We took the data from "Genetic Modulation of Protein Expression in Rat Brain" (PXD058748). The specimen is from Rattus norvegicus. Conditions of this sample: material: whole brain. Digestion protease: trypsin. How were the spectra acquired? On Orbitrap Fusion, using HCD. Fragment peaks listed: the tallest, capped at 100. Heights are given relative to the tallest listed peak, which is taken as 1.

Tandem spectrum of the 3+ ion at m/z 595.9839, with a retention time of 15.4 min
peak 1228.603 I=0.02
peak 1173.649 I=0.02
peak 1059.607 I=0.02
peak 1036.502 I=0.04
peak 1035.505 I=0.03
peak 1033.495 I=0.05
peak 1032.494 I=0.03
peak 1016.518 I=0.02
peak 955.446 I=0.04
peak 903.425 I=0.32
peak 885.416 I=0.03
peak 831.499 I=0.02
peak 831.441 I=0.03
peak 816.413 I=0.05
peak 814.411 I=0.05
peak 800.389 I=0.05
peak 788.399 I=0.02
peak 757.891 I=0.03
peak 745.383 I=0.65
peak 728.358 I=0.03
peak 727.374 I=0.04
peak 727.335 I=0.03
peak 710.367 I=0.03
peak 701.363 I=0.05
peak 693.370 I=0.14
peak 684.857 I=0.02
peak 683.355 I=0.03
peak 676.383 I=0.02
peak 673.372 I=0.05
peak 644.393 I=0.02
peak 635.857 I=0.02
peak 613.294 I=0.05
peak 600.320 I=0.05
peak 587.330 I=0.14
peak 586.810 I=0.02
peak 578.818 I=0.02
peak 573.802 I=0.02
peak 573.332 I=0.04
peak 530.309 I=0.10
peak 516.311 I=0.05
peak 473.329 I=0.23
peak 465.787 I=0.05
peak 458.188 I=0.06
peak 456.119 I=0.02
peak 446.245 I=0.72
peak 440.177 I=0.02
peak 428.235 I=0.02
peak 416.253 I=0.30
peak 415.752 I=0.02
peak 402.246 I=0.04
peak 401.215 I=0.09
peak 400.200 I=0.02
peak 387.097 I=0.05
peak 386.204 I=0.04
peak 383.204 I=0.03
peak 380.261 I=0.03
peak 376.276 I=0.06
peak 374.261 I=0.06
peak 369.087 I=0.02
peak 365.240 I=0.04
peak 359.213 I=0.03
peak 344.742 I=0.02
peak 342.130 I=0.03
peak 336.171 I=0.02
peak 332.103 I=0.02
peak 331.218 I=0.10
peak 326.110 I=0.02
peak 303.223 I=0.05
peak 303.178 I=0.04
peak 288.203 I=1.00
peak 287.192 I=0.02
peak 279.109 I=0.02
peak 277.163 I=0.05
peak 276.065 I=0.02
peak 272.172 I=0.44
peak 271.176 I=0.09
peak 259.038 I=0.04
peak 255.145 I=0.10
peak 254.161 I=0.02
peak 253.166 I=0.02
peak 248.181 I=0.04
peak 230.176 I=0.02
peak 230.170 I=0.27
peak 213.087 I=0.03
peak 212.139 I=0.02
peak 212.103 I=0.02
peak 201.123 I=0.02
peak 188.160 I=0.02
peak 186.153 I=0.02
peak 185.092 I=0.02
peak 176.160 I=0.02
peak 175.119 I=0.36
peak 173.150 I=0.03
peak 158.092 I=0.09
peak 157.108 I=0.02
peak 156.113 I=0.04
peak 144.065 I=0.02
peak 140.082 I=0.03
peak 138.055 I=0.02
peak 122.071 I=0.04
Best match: (tmt)-EK(tmt)DVENPDEPR
How sure: very high, 99%
Modified residues: a TMT 6/10/11-plex tag on the N-terminus and a TMT 6/10/11-plex tag on K2 | Elemental formula: C70[13C]8H126N18[15N]2O27 | Monoisotopic mass: 1784.9310 Da | Error: -0.7 ppm | Bond coverage: 9 of 10
Peaks accounted for:
175.119: y(1)
272.172: y(2)
401.215: y(3)
613.294: y(5)
727.335: y(6)
955.446: y(8)
359.213: b(1)
831.499: b(3)
416.253: b(3)++
465.787: b(4)++
1059.607: b(5)
530.309: b(5)++
1173.649: b(6)
587.330: b(6)++
635.857: b(7)++
693.370: b(8)++
757.891: b(9)++
157.108: y(1)-H2O
158.092: y(1)-NH3
254.161: y(2)-H2O
255.145: y(2)-NH3
383.204: y(3)-H2O
578.818: b(6)-NH3++
684.857: b(8)-NH3++
331.218: a(1)
342.130: PDE internal
458.188: DVEN internal
230.170: whole tag